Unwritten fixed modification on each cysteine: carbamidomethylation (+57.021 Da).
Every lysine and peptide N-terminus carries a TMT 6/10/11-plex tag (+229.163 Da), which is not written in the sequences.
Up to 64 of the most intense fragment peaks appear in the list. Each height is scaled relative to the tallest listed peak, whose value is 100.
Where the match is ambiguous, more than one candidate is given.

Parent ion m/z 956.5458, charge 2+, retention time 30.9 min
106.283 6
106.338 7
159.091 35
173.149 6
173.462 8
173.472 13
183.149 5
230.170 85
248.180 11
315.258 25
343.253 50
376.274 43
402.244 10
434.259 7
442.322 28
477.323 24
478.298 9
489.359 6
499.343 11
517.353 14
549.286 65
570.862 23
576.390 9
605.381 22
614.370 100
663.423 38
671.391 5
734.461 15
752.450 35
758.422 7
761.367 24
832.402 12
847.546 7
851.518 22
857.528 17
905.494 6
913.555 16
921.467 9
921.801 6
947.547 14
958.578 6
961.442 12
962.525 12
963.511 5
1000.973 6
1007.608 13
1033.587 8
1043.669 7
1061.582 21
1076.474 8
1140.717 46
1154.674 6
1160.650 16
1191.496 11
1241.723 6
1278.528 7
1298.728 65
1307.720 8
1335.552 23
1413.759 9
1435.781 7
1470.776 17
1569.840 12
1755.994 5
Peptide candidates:
  IVGN(+0.98)GSFGVVFQTK | confident, 99%
Modified residues: deamidation on N4; Calculated mass: 1911.0871 Da; Mass error: -5.3 ppm; Intensity explained: 56%; Species: Chaetomium thermophilum
Annotated peaks:
106.283 6 (unknown)
106.338 7 (unknown)
159.091 35 (unknown)
173.149 6 (unknown)
173.462 8 (unknown)
173.472 13 (unknown)
183.149 5 (unknown)
230.170 85 (cleaved tag)
248.180 11 (unknown)
315.258 25 (a1)
343.253 50 (b1)
376.274 43 (y1)
402.244 10 (unknown)
434.259 7 (unknown)
442.322 28 (b2)
477.323 24 (y2)
478.298 9 (unknown)
489.359 6 (unknown)
499.343 11 (b3)
517.353 14 (unknown)
549.286 65 (unknown)
570.862 23 (unknown)
576.390 9 (unknown)
605.381 22 (y3)
614.370 100 (b4)
663.423 38 (unknown)
671.391 5 (b5)
734.461 15 (unknown)
752.450 35 (y4)
758.422 7 (b6)
761.367 24 (unknown)
832.402 12 (unknown)
847.546 7 (unknown)
851.518 22 (y5)
857.528 17 (unknown)
905.494 6 (b7)
913.555 16 (unknown)
921.467 9 (unknown)
921.801 6 (unknown)
947.547 14 (parent-18^2)
958.578 6 (unknown)
961.442 12 (unknown)
962.525 12 (unknown)
963.511 5 (unknown)
1000.973 6 (unknown)
1007.608 13 (y7)
1033.587 8 (a9)
1043.669 7 (unknown)
1061.582 21 (b9)
1076.474 8 (unknown)
1140.717 46 (unknown)
1154.674 6 (y8)
1160.650 16 (b10)
1191.496 11 (unknown)
1241.723 6 (unknown)
1278.528 7 (unknown)
1298.728 65 (y10)
1307.720 8 (b11)
1335.552 23 (unknown)
1413.759 9 (y11)
1435.781 7 (b12)
1470.776 17 (y12)
1569.840 12 (y13)
1755.994 5 (unknown)

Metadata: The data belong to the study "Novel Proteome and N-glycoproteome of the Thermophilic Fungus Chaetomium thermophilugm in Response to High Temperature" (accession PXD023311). The biological source of the sample is Thermochaetoides thermophila. Conditions of this sample: strain: CGMCC 3.17990; material: mycelium; medium: CCM medium; time: 3 days growth; temperature: 30, 50 and 55 °C mixed in one TMT set; fraction: 18. Digested with trypsin. Spectra were recorded on Q Exactive Plus using HCD fragmentation.